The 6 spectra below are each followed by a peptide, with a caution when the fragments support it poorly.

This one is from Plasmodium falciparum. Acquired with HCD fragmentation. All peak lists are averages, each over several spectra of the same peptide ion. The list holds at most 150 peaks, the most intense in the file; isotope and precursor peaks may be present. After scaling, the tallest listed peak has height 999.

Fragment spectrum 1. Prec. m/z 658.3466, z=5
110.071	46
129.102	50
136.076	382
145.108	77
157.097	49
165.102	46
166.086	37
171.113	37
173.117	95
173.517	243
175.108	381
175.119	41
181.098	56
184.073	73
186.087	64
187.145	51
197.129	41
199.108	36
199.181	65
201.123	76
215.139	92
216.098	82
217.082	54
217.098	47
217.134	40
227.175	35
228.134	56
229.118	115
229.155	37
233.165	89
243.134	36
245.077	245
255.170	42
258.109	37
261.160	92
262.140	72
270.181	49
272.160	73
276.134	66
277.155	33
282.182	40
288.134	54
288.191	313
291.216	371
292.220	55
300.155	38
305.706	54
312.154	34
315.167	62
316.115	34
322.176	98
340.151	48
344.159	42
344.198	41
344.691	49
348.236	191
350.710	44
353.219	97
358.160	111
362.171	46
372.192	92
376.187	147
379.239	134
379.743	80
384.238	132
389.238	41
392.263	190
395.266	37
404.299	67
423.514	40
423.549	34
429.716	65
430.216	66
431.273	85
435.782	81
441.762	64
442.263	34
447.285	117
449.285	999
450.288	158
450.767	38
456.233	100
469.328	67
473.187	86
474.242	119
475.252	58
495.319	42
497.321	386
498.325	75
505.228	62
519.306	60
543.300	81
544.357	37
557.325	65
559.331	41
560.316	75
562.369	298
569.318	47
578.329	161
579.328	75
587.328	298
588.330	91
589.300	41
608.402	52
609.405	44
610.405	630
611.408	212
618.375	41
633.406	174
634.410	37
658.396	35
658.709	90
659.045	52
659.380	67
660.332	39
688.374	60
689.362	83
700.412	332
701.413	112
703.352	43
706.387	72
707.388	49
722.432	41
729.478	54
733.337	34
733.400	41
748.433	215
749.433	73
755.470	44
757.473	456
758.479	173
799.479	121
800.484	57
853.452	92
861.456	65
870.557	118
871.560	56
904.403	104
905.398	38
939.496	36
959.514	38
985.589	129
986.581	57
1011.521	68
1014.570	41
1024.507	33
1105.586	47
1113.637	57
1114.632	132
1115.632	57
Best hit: (+144.10)-NNTIIVTNVPTYLNAEDIFSAFQETGK(+144.10) [secure, 99%]
Elemental formula: C142[13C]6H231N35[15N]2O47 | Residues whose order the peaks leave open: N1-T3, T7-N8, P10-F19, S20-A21
Ions assigned:
  291.216 y1
  348.236 y2
  449.285 y3
  578.329 y4
  706.387 y5
  853.452 y6
  1011.521 y8
  474.242 b3
  587.328 b4
  700.412 b5
  799.479 b6
  1014.570 b8
  1113.637 b9
  431.273 y3-H2O
  560.316 y4-H2O
  688.374 y5-H2O
  689.362 y5-NH3
  344.691 y5-H2O^2
  456.233 b3-H2O
  569.318 b4-H2O
  559.331 a4
  986.581 a8
  315.167 internal-VTN
  316.115 internal-AED
  340.151 internal-EDI-H2O
  344.159 internal-PTY-H2O
  358.160 internal-EDI
  362.171 internal-PTY
  376.187 internal-DIF
  442.263 internal-NTII
  475.252 internal-PTYL
  505.228 internal-EDIF
  589.300 internal-PTYLN
  660.332 internal-PTYLNA
  136.076 Y immonium
  145.108 intact tag
  292.220 y1+i
  450.288 y3+i
  579.328 y4+i
  588.330 b4+i
  701.413 b5+i
  707.388 y5+i
  800.484 b6+i

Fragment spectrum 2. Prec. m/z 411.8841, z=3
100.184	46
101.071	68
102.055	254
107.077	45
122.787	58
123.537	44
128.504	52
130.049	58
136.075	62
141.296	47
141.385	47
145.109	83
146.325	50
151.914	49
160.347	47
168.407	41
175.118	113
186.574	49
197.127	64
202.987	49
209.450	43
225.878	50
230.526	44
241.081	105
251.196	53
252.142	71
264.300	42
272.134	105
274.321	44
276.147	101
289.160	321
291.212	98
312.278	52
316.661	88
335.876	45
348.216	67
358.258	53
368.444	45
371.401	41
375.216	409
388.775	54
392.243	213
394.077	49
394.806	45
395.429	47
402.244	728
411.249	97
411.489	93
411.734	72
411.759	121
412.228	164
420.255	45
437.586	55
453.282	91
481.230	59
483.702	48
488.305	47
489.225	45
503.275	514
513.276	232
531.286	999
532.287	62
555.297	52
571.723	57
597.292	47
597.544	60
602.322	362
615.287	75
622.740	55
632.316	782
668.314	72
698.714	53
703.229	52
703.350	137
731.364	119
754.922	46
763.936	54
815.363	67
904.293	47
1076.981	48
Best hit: (+144.10)-MVQEAELNR [secure, 99%]
Elemental formula: C48[13C]3H88N15[15N]O17S | Residues whose order the peaks leave open: none
Ions assigned:
  175.118 y1
  289.160 y2
  402.244 y3
  531.286 y4
  602.322 y5
  731.364 y6
  276.147 b1
  375.216 b2
  503.275 b3
  632.316 b4
  703.350 b5
  272.134 y2-NH3
  513.276 y4-H2O
  615.287 b4-NH3
  815.363 b6-NH3
  101.071 Q immonium
  102.055 E immonium
  145.109 intact tag
  532.287 y4+i

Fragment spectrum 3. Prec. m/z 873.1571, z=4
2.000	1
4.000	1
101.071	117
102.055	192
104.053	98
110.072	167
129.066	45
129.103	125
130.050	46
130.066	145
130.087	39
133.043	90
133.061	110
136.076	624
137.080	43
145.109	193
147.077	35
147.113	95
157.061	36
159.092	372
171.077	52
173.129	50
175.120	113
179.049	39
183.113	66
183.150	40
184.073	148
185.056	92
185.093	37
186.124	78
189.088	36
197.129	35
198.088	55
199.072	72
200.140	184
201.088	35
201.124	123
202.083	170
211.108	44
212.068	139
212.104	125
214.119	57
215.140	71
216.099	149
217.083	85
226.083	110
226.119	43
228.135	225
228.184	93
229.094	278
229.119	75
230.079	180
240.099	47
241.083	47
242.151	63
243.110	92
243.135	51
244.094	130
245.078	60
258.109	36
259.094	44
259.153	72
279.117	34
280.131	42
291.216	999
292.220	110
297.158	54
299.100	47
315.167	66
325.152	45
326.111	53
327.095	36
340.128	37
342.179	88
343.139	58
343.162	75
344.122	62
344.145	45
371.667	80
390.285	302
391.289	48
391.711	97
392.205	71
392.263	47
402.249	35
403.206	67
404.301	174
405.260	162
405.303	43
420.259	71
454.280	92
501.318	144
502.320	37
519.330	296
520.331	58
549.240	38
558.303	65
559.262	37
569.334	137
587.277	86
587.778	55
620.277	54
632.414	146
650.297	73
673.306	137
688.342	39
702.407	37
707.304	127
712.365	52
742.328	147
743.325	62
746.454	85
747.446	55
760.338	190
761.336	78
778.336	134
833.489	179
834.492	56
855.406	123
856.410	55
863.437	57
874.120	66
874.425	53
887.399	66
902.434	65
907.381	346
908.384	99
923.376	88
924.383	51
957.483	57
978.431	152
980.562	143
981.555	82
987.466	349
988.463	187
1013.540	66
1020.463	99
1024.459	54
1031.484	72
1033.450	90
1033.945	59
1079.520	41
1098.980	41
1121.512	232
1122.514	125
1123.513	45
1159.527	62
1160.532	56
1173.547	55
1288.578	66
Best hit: (+144.10)-NADNNSLNWSTSNINTEC(+57.02)NSEFSNIEVK(+144.10) [probable, 90%]
Elemental formula: C139[13C]6H225N41[15N]2O55S | Residues whose order the peaks leave open: A2-N4, L7-N8, S10-E21
Ions assigned:
  291.216 y1
  390.285 y2
  519.330 y3
  632.414 y4
  746.454 y5
  833.489 y6
  980.562 y7
  259.153 b1
  559.262 b4
  673.306 b5
  760.338 b6
  987.466 b8
  1173.547 b9
  501.318 y3-H2O
  742.328 b6-H2O
  855.406 b7-H2O
  297.158 internal-NSL-H2O
  315.167 internal-NSL
  342.179 internal-NIN
  344.122 internal-DNN
  102.055 E immonium
  133.043 C(cam) immonium
  159.092 W immonium
  145.109 intact tag
  292.220 y1+i
  391.289 y2+i
  502.320 y3-H2O+i
  520.331 y3+i
  743.325 b6-H2O+i
  747.446 y5+i
  761.336 b6+i
  834.492 y6+i
  856.410 b7-H2O+i
  981.555 y7+i
  988.463 b8+i

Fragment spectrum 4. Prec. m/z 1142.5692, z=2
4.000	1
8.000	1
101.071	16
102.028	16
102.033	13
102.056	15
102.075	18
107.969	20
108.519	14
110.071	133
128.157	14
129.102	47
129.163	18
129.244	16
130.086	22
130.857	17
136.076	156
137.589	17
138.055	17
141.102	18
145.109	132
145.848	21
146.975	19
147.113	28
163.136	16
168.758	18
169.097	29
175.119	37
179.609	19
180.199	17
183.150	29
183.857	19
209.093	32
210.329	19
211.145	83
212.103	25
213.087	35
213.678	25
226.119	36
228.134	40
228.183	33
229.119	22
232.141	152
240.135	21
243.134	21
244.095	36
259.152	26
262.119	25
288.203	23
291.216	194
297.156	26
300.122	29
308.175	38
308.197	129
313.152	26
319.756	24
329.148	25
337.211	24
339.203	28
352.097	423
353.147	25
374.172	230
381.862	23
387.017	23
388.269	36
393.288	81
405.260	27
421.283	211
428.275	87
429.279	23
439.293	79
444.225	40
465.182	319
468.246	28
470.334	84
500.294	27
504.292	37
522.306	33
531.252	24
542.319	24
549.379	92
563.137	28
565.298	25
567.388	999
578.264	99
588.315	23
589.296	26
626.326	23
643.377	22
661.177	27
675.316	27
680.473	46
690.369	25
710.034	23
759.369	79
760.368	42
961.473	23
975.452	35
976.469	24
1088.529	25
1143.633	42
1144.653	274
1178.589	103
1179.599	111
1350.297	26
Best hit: (+144.10)-SPDSLDFSIPMNFFNHK(+144.10) [probable, 90%]
Elemental formula: C99[13C]6H154N24[15N]2O29S | Residues whose order the peaks leave open: P2-D3, L5-D6, F7-I9, P10-F14
Ions assigned:
  291.216 y1
  428.275 y2
  542.319 y3
  1178.589 y8
  232.141 b1
  444.225 b3
  531.252 b4
  759.369 b6
  626.326 b5-H2O
  975.452 b8-H2O
  1088.529 b9-H2O
  110.071 H immonium
  145.109 intact tag
  429.279 y2+i
  760.368 b6+i
  976.469 b8-H2O+i
  1179.599 y8+i

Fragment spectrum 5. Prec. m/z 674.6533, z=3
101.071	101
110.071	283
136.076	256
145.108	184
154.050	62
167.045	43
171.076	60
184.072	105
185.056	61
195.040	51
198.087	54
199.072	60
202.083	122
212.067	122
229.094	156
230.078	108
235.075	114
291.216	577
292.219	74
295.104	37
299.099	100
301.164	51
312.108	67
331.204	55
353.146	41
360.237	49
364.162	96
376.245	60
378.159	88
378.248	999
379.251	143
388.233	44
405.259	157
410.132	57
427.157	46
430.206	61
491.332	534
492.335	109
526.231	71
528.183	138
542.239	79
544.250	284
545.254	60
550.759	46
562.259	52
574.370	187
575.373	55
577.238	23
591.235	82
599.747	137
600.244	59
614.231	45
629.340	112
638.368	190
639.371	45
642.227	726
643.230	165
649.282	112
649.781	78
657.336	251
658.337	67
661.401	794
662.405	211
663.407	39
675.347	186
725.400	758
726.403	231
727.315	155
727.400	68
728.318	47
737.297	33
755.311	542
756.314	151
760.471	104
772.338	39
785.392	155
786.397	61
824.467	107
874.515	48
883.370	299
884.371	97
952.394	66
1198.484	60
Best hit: (+144.10)-S(+79.97)SENIQSNNVSM(+15.99)ISK(+144.10) [uncertain, 55%] / (+144.10)-SS(+79.97)ENIQSNNVSM(+15.99)ISK(+144.10) [uncertain, 45%]
Same sequence; the site is what is uncertain.
Ions assigned for the first candidate:
  291.216 y1
  378.248 y2
  491.332 y3
  638.368 y4
  725.400 y5
  824.467 y6
  312.108 b1
  528.183 b3
  642.227 b4
  755.311 b5
  883.370 b6
  1198.484 b9
  360.237 y2-H2O
  574.370 y4-CH4SO
  661.401 y5-CH4SO
  760.471 y6-CH4SO
  874.515 y7-CH4SO
  301.164 b2-H3PO4
  430.206 b3-H3PO4
  544.250 b4-H3PO4
  657.336 b5-H3PO4
  737.297 b5-H2O
  785.392 b6-H3PO4
  952.394 b7-H2O
  614.231 a4
  727.315 a5
  184.072 internal-SN-H2O
  202.083 internal-SN
  229.094 internal-NN
  235.075 internal-SM(+15.99)
  101.071 Q immonium
  145.108 intact tag
  292.219 y1+i
  379.251 y2+i
  492.335 y3+i
  545.254 b4-H3PO4+i
  575.373 y4-CH4SO+i
  639.371 y4+i
  643.230 b4+i
  658.337 b5-H3PO4+i
  662.405 y5-CH4SO+i
  663.407 y5-CH4SO+2i
  726.403 y5+i
  727.400 y5+2i
  728.318 a5+i
  756.314 b5+i
  786.397 b6-H3PO4+i
  884.371 b6+i

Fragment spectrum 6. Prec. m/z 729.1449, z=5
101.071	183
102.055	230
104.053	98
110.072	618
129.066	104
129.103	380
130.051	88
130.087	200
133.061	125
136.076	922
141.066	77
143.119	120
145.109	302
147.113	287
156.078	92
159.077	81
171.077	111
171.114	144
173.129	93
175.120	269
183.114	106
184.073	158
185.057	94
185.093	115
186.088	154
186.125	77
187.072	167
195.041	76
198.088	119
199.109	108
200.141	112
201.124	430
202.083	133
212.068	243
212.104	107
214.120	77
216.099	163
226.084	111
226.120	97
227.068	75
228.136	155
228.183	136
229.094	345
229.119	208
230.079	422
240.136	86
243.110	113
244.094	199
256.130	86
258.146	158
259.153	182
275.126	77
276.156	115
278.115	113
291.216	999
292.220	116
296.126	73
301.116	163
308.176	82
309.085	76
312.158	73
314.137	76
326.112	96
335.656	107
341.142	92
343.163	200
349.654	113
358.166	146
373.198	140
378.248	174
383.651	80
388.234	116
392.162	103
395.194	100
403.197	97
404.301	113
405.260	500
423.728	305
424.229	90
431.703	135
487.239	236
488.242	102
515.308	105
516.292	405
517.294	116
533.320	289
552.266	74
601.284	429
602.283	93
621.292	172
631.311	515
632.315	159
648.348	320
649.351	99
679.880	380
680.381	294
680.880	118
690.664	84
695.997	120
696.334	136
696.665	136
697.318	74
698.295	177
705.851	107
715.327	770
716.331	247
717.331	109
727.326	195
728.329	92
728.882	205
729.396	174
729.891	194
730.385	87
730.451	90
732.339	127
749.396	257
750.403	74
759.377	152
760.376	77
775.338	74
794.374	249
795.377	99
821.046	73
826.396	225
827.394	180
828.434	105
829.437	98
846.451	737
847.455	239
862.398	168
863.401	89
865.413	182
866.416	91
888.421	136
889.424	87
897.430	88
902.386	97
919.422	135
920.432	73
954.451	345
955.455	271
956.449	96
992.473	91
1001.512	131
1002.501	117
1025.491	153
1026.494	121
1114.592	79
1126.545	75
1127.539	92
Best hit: (+144.10)-NNNNNFGEGQDIQNIHHNVYNNTPTDQNK(+144.10) [secure, 99%]
Elemental formula: C146[13C]6H229N49[15N]2O54 | Residues whose order the peaks leave open: E8-T23
Ions assigned:
  291.216 y1
  405.260 y2
  533.320 y3
  648.348 y4
  749.396 y5
  846.451 y6
  423.728 y6^2
  259.153 b1
  373.198 b2
  487.239 b3
  601.284 b4
  715.327 b5
  862.398 b6
  919.422 b7
  388.234 y2-NH3
  515.308 y3-H2O
  516.292 y3-NH3
  828.434 y6-H2O
  697.318 b5-H2O
  698.295 b5-NH3
  902.386 b7-NH3
  159.077 internal-GE-CO
  171.114 internal-TP-CO
  186.088 internal-GQ
  186.125 internal-NV-CO
  187.072 internal-GE
  198.088 internal-NT-H2O
  199.109 internal-TP
  200.141 internal-NI-CO
  201.124 internal-DI-CO
  214.120 internal-NV
  216.099 internal-NT
  228.136 internal-NI
  229.094 internal-NN
  229.119 internal-DI
  243.110 internal-QN
  244.094 internal-QD
  275.126 internal-HH
  278.115 internal-YN
  296.126 internal-PTD-H2O
  301.116 internal-GQD
  314.137 internal-PTD
  392.162 internal-YNN
  488.242 internal-HHNV
  101.071 Q immonium
  102.055 E immonium
  110.072 H immonium
  136.076 Y immonium
  145.109 intact tag
  292.220 y1+i
  424.229 y6^2+i
  517.294 y3-NH3+i
  602.283 b4+i
  649.351 y4+i
  716.331 b5+i
  717.331 b5+2i
  750.403 y5+i
  829.437 y6-H2O+i
  847.455 y6+i
  863.401 b6+i
  920.432 b7+i